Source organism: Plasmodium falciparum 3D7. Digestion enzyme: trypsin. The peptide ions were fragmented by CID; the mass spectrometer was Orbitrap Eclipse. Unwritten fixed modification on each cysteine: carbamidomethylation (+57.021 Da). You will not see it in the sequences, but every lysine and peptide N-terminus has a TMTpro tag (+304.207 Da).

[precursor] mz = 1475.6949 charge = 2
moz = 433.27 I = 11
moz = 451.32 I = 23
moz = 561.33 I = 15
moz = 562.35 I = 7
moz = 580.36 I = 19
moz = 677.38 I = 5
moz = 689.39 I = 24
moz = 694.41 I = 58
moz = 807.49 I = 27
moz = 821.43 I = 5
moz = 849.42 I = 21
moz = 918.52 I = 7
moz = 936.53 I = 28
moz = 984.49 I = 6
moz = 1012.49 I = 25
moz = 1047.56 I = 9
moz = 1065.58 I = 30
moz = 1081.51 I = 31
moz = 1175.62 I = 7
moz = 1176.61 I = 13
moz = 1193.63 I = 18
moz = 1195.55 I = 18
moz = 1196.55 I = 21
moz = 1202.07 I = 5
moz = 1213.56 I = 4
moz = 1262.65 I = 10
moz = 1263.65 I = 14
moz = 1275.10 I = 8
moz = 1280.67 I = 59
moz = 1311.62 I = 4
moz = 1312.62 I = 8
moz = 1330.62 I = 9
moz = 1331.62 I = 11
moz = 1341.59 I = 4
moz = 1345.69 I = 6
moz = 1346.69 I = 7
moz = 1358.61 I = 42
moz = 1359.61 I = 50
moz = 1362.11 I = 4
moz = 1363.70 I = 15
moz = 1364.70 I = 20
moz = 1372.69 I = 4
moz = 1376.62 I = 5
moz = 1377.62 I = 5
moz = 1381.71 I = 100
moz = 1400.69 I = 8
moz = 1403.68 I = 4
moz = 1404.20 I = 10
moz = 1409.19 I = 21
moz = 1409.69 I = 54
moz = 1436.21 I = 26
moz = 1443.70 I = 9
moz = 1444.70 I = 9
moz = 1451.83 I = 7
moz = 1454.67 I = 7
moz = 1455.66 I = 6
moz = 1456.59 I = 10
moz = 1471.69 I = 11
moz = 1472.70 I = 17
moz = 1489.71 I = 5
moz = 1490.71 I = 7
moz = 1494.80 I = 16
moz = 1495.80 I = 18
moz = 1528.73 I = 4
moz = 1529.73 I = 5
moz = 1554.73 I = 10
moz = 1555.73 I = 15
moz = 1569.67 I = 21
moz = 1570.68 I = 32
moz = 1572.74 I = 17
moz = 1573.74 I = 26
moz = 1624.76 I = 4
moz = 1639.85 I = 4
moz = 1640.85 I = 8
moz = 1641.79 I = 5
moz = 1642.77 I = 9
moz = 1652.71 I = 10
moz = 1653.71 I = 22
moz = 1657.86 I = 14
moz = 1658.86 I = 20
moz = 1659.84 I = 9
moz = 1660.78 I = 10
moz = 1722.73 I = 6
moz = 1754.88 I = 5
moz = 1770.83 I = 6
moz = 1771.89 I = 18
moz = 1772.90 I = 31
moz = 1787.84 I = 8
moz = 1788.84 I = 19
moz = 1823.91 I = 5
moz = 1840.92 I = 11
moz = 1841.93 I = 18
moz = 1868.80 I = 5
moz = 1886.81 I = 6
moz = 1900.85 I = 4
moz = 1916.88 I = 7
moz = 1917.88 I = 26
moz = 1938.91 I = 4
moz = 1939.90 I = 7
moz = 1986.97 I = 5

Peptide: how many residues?
The peptide is 18 residues long.

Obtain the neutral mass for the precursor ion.
2949.375 Da, i.e. (m/z − 1.00728) × 2.

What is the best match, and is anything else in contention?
{"QQQCYS[Phospho]NYITSQEEINEK": 0.99}

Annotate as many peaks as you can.
- 433.27: b1
- 451.32: y1
- 561.33: b2
- 562.35: y2-H2O
- 580.36: y2
- 677.38: y3-NH3
- 689.39: b3
- 694.41: y3
- 807.49: y4
- 821.43: a4
- 849.42: b4
- 918.52: y5-H2O
- 936.53: y5
- 984.49: a5
- 1012.49: b5
- 1047.56: y6-H2O
- 1065.58: y6
- 1081.51: b6-H3PO4
- 1175.62: y7-H2O
- 1176.61: y7-NH3
- 1193.63: y7
- 1262.65: y8-H2O
- 1263.65: y8-H2O M+1
- 1280.67: y8
- 1358.61: b8-H3PO4
- 1359.61: b8-H3PO4 M+1
- 1363.70: y9-H2O
- 1364.70: y9-NH3
- 1381.71: y9
- 1456.59: b8
- 1471.69: b9-H3PO4
- 1472.70: b9-H3PO4 M+1
- 1494.80: y10
- 1495.80: y10 M+1
- 1569.67: b9
- 1570.68: b9 M+1
- 1572.74: b10-H3PO4
- 1573.74: b10-H3PO4 M+1
- 1639.85: y11-H2O
- 1640.85: y11-NH3
- 1652.71: b10-H2O
- 1657.86: y11
- 1658.86: y11 M+1
- 1754.88: y12-NH3
- 1771.89: y12
- 1772.90: y12 M+1
- 1787.84: b12-H3PO4
- 1840.92: y13-H3PO4
- 1841.93: y13-H3PO4 M+1
- 1868.80: b12-NH3
- 1916.88: b13-H3PO4
- 1938.91: y13
- 1939.90: y13 M+1